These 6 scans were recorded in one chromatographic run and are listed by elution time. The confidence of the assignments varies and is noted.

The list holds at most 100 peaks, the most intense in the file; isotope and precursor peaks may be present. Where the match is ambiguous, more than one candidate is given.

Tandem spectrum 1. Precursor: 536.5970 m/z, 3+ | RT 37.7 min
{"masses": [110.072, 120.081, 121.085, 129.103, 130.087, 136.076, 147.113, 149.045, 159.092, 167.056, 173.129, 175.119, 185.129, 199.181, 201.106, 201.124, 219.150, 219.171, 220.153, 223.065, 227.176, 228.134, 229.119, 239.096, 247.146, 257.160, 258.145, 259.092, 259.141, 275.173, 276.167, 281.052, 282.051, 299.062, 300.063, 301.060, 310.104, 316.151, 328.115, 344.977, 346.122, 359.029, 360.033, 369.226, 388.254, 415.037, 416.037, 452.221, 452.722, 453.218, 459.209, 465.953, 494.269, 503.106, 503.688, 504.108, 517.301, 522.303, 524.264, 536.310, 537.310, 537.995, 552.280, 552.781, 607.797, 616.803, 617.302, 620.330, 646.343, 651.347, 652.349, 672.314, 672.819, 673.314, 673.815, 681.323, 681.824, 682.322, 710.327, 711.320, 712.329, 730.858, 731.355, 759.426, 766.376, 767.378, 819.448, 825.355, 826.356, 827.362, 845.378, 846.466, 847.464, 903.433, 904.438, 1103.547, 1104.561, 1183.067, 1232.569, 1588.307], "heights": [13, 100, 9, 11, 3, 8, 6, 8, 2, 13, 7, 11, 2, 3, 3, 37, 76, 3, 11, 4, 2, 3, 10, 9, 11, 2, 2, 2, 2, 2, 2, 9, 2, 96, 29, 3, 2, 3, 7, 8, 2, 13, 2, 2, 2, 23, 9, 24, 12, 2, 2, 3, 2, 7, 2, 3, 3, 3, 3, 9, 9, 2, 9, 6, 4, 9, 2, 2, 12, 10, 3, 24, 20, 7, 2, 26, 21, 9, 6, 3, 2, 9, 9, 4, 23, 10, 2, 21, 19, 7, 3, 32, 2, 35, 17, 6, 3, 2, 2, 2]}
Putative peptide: FVEESIHDEFVTR
Match probability: 0.99
Other candidates: n/a
Assigned peaks: immonium F (120.08); a2 (219.15); internal SI (201.12); y7 (903.43); y11^2 (681.32); y7^2 (452.22); y11-H2O^2 (672.31); y6 (766.38); y11^2 M+1 (681.82); y11-H2O^2 M+1 (672.82); y7 M+1 (904.44); immonium H (110.07); y7^2 M+1 (452.72); b2 (247.15); y1 (175.12); a2 M+1 (220.15); y5 (651.35); y6 M+1 (767.38); internal VE (229.12); y12^2 (730.86); y12^2 M+1 (731.36); y11^2 M+2 (682.32); y9^2 (552.28); y10^2 (616.80); immonium F M+1 (121.09); internal SI-CO (173.13); y11-H2O^2 M+2 (673.31); y9 (1103.55); y9^2 M+1 (552.78); y10-H2O^2 (607.80); y4 (522.30); y5 M+1 (652.35); y2 (276.17); y10^2 M+1 (617.30); y11-H2O^2 M+3 (673.82); internal EE (259.09); internal EESI (459.21); y2-NH3 (259.14)

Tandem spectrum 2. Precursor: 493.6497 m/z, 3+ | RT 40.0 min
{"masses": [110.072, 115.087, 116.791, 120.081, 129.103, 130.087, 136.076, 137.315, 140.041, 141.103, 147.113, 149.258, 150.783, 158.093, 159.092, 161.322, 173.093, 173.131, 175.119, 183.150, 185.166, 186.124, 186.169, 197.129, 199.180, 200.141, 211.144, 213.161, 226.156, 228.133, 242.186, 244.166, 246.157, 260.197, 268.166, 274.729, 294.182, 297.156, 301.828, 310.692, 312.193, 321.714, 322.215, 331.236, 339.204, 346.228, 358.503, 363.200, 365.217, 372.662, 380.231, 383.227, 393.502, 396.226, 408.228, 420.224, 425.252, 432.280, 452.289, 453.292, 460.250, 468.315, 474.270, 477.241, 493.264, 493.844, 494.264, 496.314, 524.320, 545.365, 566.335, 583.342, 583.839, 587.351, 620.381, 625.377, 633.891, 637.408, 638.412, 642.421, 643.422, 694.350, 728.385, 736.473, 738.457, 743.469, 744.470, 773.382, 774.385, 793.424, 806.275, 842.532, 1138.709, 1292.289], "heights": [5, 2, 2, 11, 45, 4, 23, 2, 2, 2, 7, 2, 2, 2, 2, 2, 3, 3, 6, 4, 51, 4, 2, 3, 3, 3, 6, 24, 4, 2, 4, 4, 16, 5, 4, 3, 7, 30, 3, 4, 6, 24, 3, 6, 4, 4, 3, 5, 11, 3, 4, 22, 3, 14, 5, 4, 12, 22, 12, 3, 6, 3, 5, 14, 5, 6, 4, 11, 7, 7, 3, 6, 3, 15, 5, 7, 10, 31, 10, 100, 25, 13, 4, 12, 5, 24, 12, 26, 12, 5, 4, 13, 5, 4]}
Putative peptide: VLKPAQVTPLTALK
Match probability: 0.85
Other candidates: VIKPAQVTPLTALK 0.15
Assigned peaks under the best match: y6 (642.42); a2 (185.17); y1-H2O (129.10); b6 (637.41); internal PAQ (297.16); y6 M+1 (643.42); y7 (743.47); y6^2 (321.71); b2 (213.16); internal PLTA (383.23); y4 (432.28); internal PAQV (396.23); y8 (842.53); b7 (736.47); y7 M+1 (744.47); internal KPAQ (425.25); internal PLTAL (496.31); y12^2 (633.89); b6 M+1 (638.41); y5 (545.37); y1 (147.11); y12-NH3^2 (625.38); internal TPL-H2O (294.18); internal TPL (312.19); b4-NH3^2 (211.14); y3 (331.24); y2 (260.20); b6-NH3 (620.38); y1-NH3 (130.09); y11^3 (380.23); y2-H2O (242.19); b6-NH3^2 (310.69); internal KP (226.16); internal QV-CO (200.14); y6^2 M+1 (322.22); b11-NH3^2 (566.34); internal TA (173.09); internal QV (228.13); a2 M+1 (186.17)

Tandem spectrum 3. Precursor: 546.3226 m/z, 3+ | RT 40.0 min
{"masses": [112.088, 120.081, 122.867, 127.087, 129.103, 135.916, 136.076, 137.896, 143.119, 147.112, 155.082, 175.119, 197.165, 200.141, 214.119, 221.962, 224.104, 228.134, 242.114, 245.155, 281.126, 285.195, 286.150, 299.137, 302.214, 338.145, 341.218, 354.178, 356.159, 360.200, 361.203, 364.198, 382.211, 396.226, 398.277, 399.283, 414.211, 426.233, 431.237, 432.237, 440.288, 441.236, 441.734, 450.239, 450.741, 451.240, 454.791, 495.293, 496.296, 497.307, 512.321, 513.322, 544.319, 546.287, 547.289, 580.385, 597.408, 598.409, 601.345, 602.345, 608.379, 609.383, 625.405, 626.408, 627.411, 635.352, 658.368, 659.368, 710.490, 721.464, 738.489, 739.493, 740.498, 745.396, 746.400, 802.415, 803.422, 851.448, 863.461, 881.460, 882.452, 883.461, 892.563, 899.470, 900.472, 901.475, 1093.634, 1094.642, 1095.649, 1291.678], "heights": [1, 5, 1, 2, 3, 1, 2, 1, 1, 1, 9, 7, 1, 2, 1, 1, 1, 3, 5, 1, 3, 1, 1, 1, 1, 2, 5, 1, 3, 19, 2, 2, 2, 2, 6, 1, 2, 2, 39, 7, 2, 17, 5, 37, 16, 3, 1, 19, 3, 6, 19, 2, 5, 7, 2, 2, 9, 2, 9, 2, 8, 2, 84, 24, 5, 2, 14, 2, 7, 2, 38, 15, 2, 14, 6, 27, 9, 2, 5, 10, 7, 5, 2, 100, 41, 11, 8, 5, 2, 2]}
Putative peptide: KGVINIIPGSGGIAGQR
Match probability: 0.99
Other candidates: n/a
Assigned peaks: y10 (899.47); b6 (625.41); y10 M+1 (900.47); y4 (431.24); b7 (738.49); y10^2 (450.24); y9 (802.42); b6 M+1 (626.41); b5 (512.32); b5-NH3 (495.29); y3 (360.20); y10-H2O^2 (441.24); y10^2 M+1 (450.74); b7 M+1 (739.49); y7 (658.37); y8 (745.40); y10 M+2 (901.48); y10-H2O (881.46); a6 (597.41); y6 (601.35); y9 M+1 (803.42); internal PG (155.08); b12 (1093.63); b6-NH3 (608.38); y10-NH3 (882.45); y4 M+1 (432.24); y1 (175.12); a7 (710.49); y8 M+1 (746.40); b4 (398.28); y5 (544.32); b6 M+2 (627.41); y10-NH3 M+1 (883.46); internal PGS (242.11); y10-H2O^2 M+1 (441.73); b12 M+1 (1094.64); internal INI (341.22); internal IN (228.13); y10^2 M+2 (451.24); b5-NH3 M+1 (496.30); internal PGSGG (356.16); y7 M+1 (659.37); a6 M+1 (598.41); y6 M+1 (602.35); b12 M+2 (1095.65); b5 M+1 (513.32); b7-NH3 (721.46); b7 M+2 (740.50); y3 M+1 (361.20); internal IN-CO (200.14); b9 (892.56); internal PG-CO (127.09); internal VINI (440.29); b6-NH3 M+1 (609.38); y8-H2O^2 (364.20); y4-NH3 (414.21); internal PGS-H2O (224.10); internal PGSG (299.14); y2-NH3 (286.15); b4 M+1 (399.28); b3 (285.20); immonium R-NH3 (112.09)

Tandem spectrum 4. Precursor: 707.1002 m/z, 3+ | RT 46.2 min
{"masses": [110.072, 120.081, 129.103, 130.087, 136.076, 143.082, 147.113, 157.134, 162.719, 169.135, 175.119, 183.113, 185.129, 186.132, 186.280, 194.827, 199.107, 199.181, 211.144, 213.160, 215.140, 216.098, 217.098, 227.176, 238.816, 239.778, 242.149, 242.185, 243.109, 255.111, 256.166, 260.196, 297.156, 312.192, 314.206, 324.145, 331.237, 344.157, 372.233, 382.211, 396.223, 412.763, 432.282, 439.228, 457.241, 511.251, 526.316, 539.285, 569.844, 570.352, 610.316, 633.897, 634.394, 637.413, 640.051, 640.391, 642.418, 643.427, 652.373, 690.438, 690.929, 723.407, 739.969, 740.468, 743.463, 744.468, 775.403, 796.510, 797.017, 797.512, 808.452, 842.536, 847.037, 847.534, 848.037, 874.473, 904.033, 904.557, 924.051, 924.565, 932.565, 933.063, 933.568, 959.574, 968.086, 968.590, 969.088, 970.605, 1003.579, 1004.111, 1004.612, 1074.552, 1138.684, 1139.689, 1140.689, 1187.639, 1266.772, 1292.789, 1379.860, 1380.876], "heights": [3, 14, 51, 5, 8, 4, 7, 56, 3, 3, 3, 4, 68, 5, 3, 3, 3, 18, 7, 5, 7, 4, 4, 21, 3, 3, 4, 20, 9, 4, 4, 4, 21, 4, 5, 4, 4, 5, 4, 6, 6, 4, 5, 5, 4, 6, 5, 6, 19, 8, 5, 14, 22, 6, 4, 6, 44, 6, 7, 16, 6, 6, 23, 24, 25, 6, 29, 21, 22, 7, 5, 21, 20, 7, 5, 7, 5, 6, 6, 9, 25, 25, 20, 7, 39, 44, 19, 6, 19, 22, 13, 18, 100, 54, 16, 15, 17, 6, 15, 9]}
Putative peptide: LAAGNTLVLKPAQVTPLTALK
Match probability: 0.99
Other candidates: n/a
Assigned peaks: y11 (1138.68); b2 (185.13); a2 (157.13); y11 M+1 (1139.69); y1-H2O (129.10); y19^2 M+1 (968.59); y6 (642.42); y19^2 (968.09); y18^2 M+1 (933.06); y7 (743.46); y18^2 (932.57); y14^2 M+1 (740.47); y14^2 (739.97); y15^2 M+1 (797.02); y12^2 M+1 (634.39); internal PAQ (297.16); y8 (842.54); y15^2 (796.51); y16^2 (847.04); y2-H2O (242.19); y18^2 M+2 (933.57); y19^2 M+2 (969.09); y11^2 (569.84); y12 (1266.77); y11 M+2 (1140.69); y13^2 (690.44); y13 (1379.86); y12^2 (633.90); internal AGN (243.11); y13 M+1 (1380.88); y19-NH3^2 (959.57); y16^2 M+1 (847.53); y15^2 M+2 (797.51); internal PL (211.14); y1 (147.11); internal TL (215.14); b6-NH3 (511.25); b8-NH3 (723.41); y9 (970.61); y18-NH3^2 (924.05); internal PAQV (396.22); y7 M+1 (744.47); y3-NH3 (314.21); internal AGNT (344.16); y16^2 M+2 (848.04); y1-NH3 (130.09); internal LV (213.16); b2 M+1 (186.13); y4 (432.28); y8-H2O^2 (412.76); b3 (256.17); y2 (260.20); internal NT (216.10); internal TPL (312.19); y3 (331.24); y7^2 (372.23); internal AA (143.08); internal TP (199.11)

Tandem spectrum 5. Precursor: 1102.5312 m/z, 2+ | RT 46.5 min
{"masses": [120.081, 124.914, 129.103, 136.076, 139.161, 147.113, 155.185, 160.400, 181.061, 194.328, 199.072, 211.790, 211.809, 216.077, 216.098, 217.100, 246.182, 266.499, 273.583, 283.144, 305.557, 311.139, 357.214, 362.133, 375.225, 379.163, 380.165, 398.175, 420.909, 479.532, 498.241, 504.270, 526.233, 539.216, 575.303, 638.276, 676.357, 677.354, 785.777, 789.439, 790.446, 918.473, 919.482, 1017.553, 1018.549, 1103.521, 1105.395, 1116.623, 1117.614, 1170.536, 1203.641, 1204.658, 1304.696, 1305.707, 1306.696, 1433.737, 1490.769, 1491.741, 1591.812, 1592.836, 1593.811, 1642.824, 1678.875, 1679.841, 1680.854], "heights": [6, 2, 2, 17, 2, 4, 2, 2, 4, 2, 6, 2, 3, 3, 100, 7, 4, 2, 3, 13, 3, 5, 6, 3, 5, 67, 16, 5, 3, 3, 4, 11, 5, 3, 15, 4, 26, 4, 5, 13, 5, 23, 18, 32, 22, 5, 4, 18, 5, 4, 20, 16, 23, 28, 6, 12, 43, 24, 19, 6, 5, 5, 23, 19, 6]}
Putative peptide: SQYFSTGETSVVELTAEEVK
Match probability: 0.99
Other candidates: n/a
Assigned peaks: b2 (216.10); b3 (379.16); y14 (1490.77); y9 (1017.55); y12 M+1 (1305.71); y6 (676.36); y12 (1304.70); y8 (918.47); y9 M+1 (1018.55); y11 (1203.64); y15 (1591.81); y8 M+1 (919.48); y10 (1116.62); immonium Y (136.08); internal YFS-H2O (380.17); y5 (575.30); internal YF-CO (283.14); y7 (789.44); y13 (1433.74); y4 (504.27); b2 M+1 (217.10); b2-NH3 (199.07); y3-H2O (357.21); immonium F (120.08); internal YF (311.14); y3 (375.23); y7 M+1 (790.45); b4 (526.23); internal YFS (398.18); y2 (246.18); y6 M+1 (677.35); y1 (147.11); b3-NH3 (362.13); y1-H2O (129.10)

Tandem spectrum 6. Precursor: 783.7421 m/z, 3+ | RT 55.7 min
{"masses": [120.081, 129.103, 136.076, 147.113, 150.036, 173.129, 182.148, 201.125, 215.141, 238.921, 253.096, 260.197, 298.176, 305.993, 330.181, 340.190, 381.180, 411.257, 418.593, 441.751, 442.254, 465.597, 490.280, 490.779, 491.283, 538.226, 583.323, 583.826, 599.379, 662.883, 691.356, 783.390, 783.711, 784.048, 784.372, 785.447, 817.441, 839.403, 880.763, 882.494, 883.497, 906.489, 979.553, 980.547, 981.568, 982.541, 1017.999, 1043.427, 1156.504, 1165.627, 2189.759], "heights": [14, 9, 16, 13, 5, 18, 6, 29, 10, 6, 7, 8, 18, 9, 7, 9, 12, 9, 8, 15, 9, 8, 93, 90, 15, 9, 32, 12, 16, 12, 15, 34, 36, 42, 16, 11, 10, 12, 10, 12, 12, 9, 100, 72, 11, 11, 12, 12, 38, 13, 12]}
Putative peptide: VTFYGSTLLN[Deamidated]SSVPPGEPLEIK
Match probability: 0.80
Other candidates: VTFYGSTLLNSSVPPGEPLEIK at M+1 0.05
Assigned peaks under the best match: y9 (979.55); y9^2 (490.28); y9^2 M+1 (490.78); y11^2 (583.32); b2 (201.13); a2 (173.13); immonium Y (136.08); y5 (599.38); y8^2 (441.75); y9^2 M+2 (491.28); immonium F (120.08); y11 (1165.63); y1 (147.11); y8 (882.49); internal PPGE (381.18); y11^2 M+1 (583.83); y8 M+1 (883.50); b9 (982.54); y7 (785.45); internal TL (215.14); y1-H2O (129.10); y8^2 M+1 (442.25); internal EPL (340.19); y2 (260.20); b3-H2O (330.18)

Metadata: The sample comes from Homo sapiens. The technique used to fragment the peptides was HCD.